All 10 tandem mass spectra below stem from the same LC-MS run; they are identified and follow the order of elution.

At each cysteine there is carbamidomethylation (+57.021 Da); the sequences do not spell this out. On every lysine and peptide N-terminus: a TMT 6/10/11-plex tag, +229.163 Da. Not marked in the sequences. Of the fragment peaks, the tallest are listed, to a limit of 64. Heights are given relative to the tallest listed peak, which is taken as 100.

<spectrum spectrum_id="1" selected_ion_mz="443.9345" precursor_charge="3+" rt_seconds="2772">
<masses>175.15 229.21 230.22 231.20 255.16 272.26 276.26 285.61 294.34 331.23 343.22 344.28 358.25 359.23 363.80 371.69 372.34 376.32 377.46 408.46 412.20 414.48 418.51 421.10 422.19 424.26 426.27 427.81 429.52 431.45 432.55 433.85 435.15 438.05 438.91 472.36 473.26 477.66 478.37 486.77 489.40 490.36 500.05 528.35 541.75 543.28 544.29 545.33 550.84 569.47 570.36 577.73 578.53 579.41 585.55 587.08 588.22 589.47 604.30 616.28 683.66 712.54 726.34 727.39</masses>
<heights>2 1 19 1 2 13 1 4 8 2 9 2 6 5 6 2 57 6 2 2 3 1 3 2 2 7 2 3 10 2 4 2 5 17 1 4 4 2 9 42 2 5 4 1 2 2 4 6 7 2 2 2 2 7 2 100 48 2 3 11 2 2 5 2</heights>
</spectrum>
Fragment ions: y1 (376.32) | y2 (490.36) | y5²⁺ (429.52) | y6²⁺ (486.77) | y1-H2O (358.25) | y4²⁺ or b4²⁺ (372.34) | parent-H2O³⁺ (438.05) | y1 M+1 (377.46)
Proposed peptide: ELDRPNK, 0.99
Taxon: Paratrimastix pyriformis
Stretches of unproven order: D3-P5

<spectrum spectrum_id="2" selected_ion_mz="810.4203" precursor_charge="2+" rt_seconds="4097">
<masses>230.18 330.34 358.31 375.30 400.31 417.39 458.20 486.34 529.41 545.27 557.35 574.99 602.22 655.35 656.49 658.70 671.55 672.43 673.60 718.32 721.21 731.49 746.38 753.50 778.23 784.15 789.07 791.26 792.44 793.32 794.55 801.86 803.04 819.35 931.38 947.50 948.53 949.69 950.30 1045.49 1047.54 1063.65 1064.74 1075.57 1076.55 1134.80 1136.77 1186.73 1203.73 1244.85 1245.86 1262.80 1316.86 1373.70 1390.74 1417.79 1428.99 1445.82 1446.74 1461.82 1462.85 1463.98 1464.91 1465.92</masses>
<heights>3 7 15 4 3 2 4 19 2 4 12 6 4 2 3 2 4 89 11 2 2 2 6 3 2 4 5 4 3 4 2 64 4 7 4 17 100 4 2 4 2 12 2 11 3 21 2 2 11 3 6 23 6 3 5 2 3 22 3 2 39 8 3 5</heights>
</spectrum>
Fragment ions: y3 (417.39) | y4 (545.27) | y7 (948.53) | y8 (1063.65) | y9 (1134.80) | y10 (1262.80) | b1 (358.31) | b2 (486.34) | b3 (557.35) | b4 (672.43) | b5 (819.35) | b6 (947.50) | b7 (1075.57) | b8 (1203.73) | b9 (1316.86) | b10 (1445.82) | y3-NH3 (400.31) | y5-NH3 (656.49) | y8-H2O (1045.49) | b8-NH3 (1186.73) | a1 (330.34) | a3 (529.41) | a10 (1417.79) | parent-H2O²⁺ (801.86) | y7 M+1 (949.69) | y8 M+1 (1064.74) | b7 M+1 (1076.55) | b10 M+1 (1446.74)
Proposed peptide: QQADFQQQLER, 0.99
Taxon: Paratrimastix pyriformis
Stretches of unproven order: none

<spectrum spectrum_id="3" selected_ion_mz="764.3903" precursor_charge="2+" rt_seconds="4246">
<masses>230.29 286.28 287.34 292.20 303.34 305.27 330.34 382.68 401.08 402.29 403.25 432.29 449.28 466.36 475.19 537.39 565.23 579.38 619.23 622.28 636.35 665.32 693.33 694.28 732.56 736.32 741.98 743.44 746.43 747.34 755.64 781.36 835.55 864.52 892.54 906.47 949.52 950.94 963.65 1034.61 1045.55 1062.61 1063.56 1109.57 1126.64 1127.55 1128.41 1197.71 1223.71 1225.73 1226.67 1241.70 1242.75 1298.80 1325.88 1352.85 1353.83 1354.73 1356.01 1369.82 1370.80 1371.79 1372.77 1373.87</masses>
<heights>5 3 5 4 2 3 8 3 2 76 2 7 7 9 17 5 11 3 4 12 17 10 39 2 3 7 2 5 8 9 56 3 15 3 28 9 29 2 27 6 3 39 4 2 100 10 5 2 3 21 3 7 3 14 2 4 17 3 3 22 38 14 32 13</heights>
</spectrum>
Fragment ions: y2 (303.34) | y3 (466.36) | y4 (579.38) | y5 (636.35) | y7 (835.55) | y8 (906.47) | y9 (963.65) | y10 (1126.64) | y11 (1241.70) | b1 (287.34) | b2 (402.29) | b3 (565.23) | b4 (622.28) | b5 (693.33) | b7 (892.54) | b8 (949.52) | b9 (1062.61) | b10 (1225.73) | b11 (1353.83) | y2-NH3 (286.28) | y3-NH3 (449.28) | y5-NH3 (619.23) | y10-NH3 (1109.57) | y11-H2O (1223.71) | b6-H2O (746.43) | b9-NH3 (1045.55) | a3 (537.39) | a5 (665.32) | a7 (864.52) | a9 (1034.61) | a10 (1197.71) | parent-H2O²⁺ (755.64) | b2 M+1 (403.25) | b5 M+1 (694.28) | b9 M+1 (1063.56) | y10 M+1 (1127.55) | b10 M+1 (1226.67) | y11 M+1 (1242.75) | b11 M+1 (1354.73)
Proposed peptide: GDYGAAQGLYQR, 0.99
Taxon: Paratrimastix pyriformis
Stretches of unproven order: A6-Q7

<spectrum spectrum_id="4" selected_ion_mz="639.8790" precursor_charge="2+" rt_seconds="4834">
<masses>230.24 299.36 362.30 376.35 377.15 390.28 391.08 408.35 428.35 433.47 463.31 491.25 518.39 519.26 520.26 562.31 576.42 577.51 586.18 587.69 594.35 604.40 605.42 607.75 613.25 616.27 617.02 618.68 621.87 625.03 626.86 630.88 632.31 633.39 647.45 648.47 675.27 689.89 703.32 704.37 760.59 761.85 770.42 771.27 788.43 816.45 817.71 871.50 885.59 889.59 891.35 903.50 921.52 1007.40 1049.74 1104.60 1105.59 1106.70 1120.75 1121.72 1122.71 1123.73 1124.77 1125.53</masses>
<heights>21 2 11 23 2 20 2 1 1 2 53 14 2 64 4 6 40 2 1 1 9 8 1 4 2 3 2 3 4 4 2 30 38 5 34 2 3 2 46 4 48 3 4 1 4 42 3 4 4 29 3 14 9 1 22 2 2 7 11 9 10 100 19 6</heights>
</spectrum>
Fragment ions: y1 (376.35) | y2 (463.31) | y3 (576.42) | y4 (647.45) | y5 (760.59) | y6 (889.59) | b1 (390.28) | b2 (519.26) | b3 (632.31) | b4 (703.32) | b5 (816.45) | b6 (903.50) | y6-H2O (871.50) | b6-H2O (885.59) | a1 (362.30) | a2 (491.25) | a3 (604.40) | a5 (788.43) | parent-H2O²⁺ (630.88) | b1 M+1 (391.08) | b2 M+1 (520.26) | y3 M+1 (577.51) | b3 M+1 (633.39) | y4 M+1 (648.47) | b4 M+1 (704.37)
Proposed peptide: CELALSK, 0.99
Taxon: Paratrimastix pyriformis
Stretches of unproven order: none

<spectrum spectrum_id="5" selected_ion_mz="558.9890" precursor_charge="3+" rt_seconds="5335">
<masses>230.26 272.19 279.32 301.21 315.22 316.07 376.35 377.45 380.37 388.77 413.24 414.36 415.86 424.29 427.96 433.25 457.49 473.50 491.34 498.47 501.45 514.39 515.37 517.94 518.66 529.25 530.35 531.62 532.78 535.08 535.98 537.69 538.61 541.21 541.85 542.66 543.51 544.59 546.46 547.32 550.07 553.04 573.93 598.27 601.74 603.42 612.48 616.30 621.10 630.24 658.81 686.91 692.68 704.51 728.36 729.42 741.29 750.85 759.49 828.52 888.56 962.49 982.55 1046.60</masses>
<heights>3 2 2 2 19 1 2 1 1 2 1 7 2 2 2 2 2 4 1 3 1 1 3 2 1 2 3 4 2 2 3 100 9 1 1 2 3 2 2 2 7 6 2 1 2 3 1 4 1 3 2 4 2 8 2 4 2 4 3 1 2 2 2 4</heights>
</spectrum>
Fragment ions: y5 (616.30) | y6 (729.42) | y9 (1046.60) | b3²⁺ (315.22) | b5²⁺ (424.29) | b7²⁺ (530.35) | b8²⁺ (573.93) | b9²⁺ (630.24) | b10²⁺ (686.91) | b11²⁺ (750.85) | parent-H2O³⁺ (553.04)
Proposed peptide: RQDM(ox)AVLSLLQR, 0.99
Taxon: Paratrimastix pyriformis
Stretches of unproven order: R1-D3, M4-A5

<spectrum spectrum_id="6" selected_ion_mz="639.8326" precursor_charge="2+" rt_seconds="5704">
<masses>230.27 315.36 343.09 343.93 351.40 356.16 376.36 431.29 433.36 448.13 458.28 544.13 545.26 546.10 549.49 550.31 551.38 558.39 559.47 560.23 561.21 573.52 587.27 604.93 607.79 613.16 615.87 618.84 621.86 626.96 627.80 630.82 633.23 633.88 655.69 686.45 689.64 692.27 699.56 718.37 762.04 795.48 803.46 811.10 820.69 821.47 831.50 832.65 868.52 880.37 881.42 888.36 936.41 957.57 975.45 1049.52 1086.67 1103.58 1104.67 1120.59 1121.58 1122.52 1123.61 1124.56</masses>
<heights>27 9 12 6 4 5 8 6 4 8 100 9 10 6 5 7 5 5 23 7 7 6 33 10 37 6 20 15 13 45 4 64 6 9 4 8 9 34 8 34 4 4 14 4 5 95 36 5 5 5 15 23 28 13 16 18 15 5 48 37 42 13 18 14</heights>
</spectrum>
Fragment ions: y4 (448.13) | y5 (561.21) | y6 (692.27) | y7 (821.47) | y8 (936.41) | b1 (343.09) | b2 (458.28) | b3 (587.27) | b4 (718.37) | b5 (831.50) | b6 (888.36) | b7 (975.45) | b8 (1104.67) | y4-NH3 (431.29) | b7-H2O (957.57) | b8-H2O (1086.67) | a1 (315.36) | a3 (559.47) | y7-H2O or a5 (803.46) | parent-H2O²⁺ (630.82) | b5 M+1 (832.65)
Proposed peptide: LDEMLGSER, 0.99
Taxon: Paratrimastix pyriformis
Stretches of unproven order: none

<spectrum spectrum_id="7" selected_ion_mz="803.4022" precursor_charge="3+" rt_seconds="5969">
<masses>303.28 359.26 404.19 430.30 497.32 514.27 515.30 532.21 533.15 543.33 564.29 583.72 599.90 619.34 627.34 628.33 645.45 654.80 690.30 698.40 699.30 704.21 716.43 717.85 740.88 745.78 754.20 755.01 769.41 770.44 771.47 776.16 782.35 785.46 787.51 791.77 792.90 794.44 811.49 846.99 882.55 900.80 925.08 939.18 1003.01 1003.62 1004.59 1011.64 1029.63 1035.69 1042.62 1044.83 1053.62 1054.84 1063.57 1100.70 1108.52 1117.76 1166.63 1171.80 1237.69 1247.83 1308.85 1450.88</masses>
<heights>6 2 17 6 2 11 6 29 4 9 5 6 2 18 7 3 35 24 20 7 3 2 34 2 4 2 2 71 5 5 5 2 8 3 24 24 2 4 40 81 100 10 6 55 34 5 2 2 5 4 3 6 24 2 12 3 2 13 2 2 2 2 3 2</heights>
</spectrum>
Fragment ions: y2 (303.28) | y3 (404.19) | y4 (532.21) | y5 (645.45) | y6 (716.43) | y7 (787.51) | y8 (900.80) | y9 (1029.63) | y10 (1100.70) | y11 (1171.80) | b8 (1166.63) | b8²⁺ (583.72) | b9 (1237.69) | b9²⁺ (619.34) | b10²⁺ (654.80) | b11²⁺ (690.30) | b12²⁺ (755.01) | b14²⁺ (846.99) | b15²⁺ (882.55) | b16²⁺ (939.18) | b17²⁺ (1003.01) | b18²⁺ (1053.62) | b19²⁺ (1117.76) | y4-H2O (514.27) | y5-H2O (627.34) | y6-H2O (698.40) | y7-H2O (769.41) | b5 or b13²⁺ (811.49) | y4 M+1 (533.15) | y6-H2O M+1 (699.30)
Proposed peptide: HAEEDPEEAAAELAAIQTQR, 0.99
Taxon: Paratrimastix pyriformis
Stretches of unproven order: H1-E8

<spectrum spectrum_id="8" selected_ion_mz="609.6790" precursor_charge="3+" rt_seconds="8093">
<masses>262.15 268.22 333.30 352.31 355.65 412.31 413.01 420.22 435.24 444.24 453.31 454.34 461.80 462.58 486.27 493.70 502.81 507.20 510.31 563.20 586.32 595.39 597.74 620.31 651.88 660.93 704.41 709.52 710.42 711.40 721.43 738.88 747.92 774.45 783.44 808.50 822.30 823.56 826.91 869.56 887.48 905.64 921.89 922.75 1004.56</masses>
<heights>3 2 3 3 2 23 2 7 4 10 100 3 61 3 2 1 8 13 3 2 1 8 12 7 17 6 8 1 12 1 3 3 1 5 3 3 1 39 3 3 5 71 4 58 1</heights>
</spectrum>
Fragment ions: y2 (262.15) | y3 (333.30) | y4 (420.22) | y5 (507.20) | y6 (620.31) | y7 (721.43) | y8 (808.50) | y9 (905.64) | y9²⁺ (453.31) | y10 (1004.56) | y10²⁺ (502.81) | b3 (563.20) | b4 (710.42) | b5 (823.56) | b5²⁺ (412.31) | b6 (922.75) | b6²⁺ (461.80) | b7²⁺ (510.31) | b10²⁺ (660.93) | b13²⁺ (783.44) | b14²⁺ (826.91) | y7-H2O²⁺ (352.31) | y9-H2O (887.48) | y9-H2O²⁺ (444.24) | b9-H2O²⁺ (595.39) | b10-H2O²⁺ (651.88) | b13-H2O²⁺ (774.45) | b11²⁺ or y7-NH3 (704.41) | b4 M+1 (711.40)
Proposed peptide: GYLFLVPSTISSASR, 0.99
Taxon: Paratrimastix pyriformis
Stretches of unproven order: G1-L3

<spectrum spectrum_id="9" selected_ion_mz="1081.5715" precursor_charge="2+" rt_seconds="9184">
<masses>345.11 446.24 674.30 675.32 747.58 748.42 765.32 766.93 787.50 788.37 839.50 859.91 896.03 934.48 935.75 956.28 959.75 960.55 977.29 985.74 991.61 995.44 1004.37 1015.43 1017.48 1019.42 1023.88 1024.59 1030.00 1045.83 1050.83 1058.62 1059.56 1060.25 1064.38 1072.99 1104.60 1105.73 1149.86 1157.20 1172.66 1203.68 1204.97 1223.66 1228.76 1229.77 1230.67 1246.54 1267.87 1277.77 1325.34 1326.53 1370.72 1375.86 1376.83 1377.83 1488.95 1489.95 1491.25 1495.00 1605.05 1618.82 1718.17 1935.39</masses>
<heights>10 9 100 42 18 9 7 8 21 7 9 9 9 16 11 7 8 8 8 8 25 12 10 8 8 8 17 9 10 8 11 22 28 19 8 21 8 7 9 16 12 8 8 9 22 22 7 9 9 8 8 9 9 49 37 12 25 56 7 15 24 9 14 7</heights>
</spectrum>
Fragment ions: y9 (1058.62) | y11 (1228.76) | y12 (1375.86) | y13 (1488.95) | b1 (345.11) | b2 (446.24) | b4 (674.30) | b5 (787.50) | b6 (934.48) | b7 (991.61) | b8 (1104.60) | b9 (1267.87) | parent-H2O²⁺ (1072.99) | b4 M+1 (675.32) | b5 M+1 (788.37) | y11 M+1 (1229.77) | y12 M+1 (1376.83)
Proposed peptide: DTIDIFGIYQATAYSVR, 0.99
Taxon: Paratrimastix pyriformis
Stretches of unproven order: I3-D4, Q10-R17

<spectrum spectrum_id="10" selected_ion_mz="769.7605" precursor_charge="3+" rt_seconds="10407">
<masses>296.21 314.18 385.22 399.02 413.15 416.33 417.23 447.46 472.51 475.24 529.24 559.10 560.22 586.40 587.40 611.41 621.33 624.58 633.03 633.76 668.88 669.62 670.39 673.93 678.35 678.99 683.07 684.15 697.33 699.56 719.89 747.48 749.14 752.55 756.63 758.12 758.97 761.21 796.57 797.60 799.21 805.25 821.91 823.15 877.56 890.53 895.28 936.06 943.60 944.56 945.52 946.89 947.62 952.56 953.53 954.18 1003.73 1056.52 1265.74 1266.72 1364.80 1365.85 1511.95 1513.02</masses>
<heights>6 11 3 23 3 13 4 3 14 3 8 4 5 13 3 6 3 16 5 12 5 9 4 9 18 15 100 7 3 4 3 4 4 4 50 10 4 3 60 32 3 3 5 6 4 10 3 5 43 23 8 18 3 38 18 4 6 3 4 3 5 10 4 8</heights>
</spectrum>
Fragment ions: y3 (416.33) | y4 (529.24) | y5 (586.40) | y6 (699.56) | y7 (796.57) | y7²⁺ (399.02) | y8 (943.60) | y8²⁺ (472.51) | y12²⁺ (678.35) | b3 (621.33) | b6 (952.56) | b9 (1265.74) | b9²⁺ (633.76) | b10 (1364.80) | b10²⁺ (683.07) | b11 (1511.95) | b11²⁺ (756.63) | b15²⁺ (946.89) | y12-H2O²⁺ (669.62) | b9-H2O²⁺ (624.58) | b10-H2O²⁺ (673.93) | b11-H2O²⁺ (747.48) | y3 M+1 (417.23) | y5 M+1 (587.40) | y7 M+1 (797.60) | y8 M+1 (944.56) | b6 M+1 (953.53) | b9 M+1 (1266.72)
Proposed peptide: LFMTTEPTDVFPLGILQR, 0.99
Taxon: Paratrimastix pyriformis
Stretches of unproven order: L1-M3, T4-E6, P7-D9, L16-R18

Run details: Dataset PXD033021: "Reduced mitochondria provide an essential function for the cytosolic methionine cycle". The specimen is from Paratrimastix pyriformis. Sample conditions: material: cells; tmt channels: differential centrifugation subcellular fractions (LOPIT). Peptides were produced with trypsin as the protease. The fragmentation method was CID, and the measurements were made on Orbitrap Fusion. Low-resolution MS/MS; allow 0.5 m/z on fragment masses.